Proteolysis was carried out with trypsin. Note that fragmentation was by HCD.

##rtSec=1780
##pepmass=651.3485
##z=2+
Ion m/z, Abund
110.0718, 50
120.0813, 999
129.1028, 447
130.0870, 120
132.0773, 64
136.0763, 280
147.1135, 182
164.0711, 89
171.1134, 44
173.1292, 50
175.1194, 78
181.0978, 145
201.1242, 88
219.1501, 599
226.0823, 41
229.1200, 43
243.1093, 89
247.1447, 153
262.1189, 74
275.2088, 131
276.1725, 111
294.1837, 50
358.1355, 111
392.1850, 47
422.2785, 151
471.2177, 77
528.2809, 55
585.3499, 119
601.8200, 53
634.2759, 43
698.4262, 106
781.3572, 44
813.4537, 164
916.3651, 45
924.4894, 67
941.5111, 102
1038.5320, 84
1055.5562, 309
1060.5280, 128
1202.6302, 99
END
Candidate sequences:
  VFNQDLYFKK | high
Chemical formula: C63H92N14O16; Calculated monoisotopic mass: 1300.6816 Da; Error: +0.7 ppm; Cleavages seen: 8 of 9; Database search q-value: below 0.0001; Observed mass: 1300.682 Da; Order not fixed by the main ion series: L6-Y7
Identified fragments: [(120.0813, "immonium F"), (129.1028, "y1-H2O"), (130.0870, "y1-NH3"), (136.0763, "immonium Y"), (147.1135, "y1"), (201.1242, "internal-DL-CO"), (219.1501, "a2"), (229.1200, "internal-DL"), (243.1093, "internal-NQ"), (247.1447, "b2"), (262.1189, "internal-FN"), (275.2088, "y2"), (276.1725, "internal-FK"), (358.1355, "internal-NQD"), (392.1850, "internal-DLY"), (422.2785, "y3"), (528.2809, "y8(2+)"), (601.8200, "y9(2+)"), (698.4262, "y5"), (813.4537, "y6"), (924.4894, "y7-NH3"), (941.5111, "y7"), (1038.5320, "y8-NH3"), (1055.5562, "y8"), (1202.6302, "y9")]